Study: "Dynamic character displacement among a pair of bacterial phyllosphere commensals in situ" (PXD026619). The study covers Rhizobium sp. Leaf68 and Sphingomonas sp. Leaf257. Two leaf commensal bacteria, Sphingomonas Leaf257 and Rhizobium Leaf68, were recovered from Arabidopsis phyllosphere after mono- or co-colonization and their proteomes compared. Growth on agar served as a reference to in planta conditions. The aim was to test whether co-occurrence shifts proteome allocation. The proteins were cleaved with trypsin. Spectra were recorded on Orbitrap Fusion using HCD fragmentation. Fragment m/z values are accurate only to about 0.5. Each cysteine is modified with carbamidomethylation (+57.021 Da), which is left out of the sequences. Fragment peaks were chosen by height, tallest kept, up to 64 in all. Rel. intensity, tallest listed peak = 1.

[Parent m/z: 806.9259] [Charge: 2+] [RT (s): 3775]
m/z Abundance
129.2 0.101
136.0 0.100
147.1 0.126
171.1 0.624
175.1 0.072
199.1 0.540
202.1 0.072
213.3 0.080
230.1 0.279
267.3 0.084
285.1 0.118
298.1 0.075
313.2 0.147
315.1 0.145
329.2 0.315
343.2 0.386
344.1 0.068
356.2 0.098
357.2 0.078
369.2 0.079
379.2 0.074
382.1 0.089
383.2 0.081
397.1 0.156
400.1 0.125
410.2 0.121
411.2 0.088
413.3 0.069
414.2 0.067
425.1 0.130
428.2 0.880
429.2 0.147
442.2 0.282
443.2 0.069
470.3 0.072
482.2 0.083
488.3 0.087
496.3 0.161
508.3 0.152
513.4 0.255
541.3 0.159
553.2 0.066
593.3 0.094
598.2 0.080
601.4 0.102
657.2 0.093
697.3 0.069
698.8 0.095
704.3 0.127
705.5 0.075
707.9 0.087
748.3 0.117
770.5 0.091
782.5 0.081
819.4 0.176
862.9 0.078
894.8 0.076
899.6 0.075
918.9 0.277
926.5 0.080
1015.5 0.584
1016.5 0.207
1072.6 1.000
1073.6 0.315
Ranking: {"VVNDIGPVDTDEIVK": "99%"}
PTMs: none; Formula: C70H117N17O26; Precursor error: +1.0 ppm; Share of listed intensity explained: 58%; Source protein: Non-homologous end joining protein Ku (ku, A0ABU5LUV9); Residues: 50-64; Residues whose order the peaks leave open: P7-V8, T10-D11, E12-V14
Explained peaks:
  129.2 y1-H2O+
  147.1 y1+
  171.1 a2+
  199.1 b2+
  285.1 a3+
  313.2 b3+
  400.1 a4+
  410.2 b4-H2O+
  428.2 b4+
  429.2 b4+ iso1
  470.3 y4-H2O+
  488.3 y4+
  508.3 y9++
  513.4 a5+
  541.3 b5+
  593.3 y11++
  598.2 b6+
  704.3 y6+
  705.5 y6+ iso1
  707.9 y13++
  819.4 y7+
  1015.5 y9+
  1016.5 y9+ iso1
  1072.6 y10+
  1073.6 y10+ iso1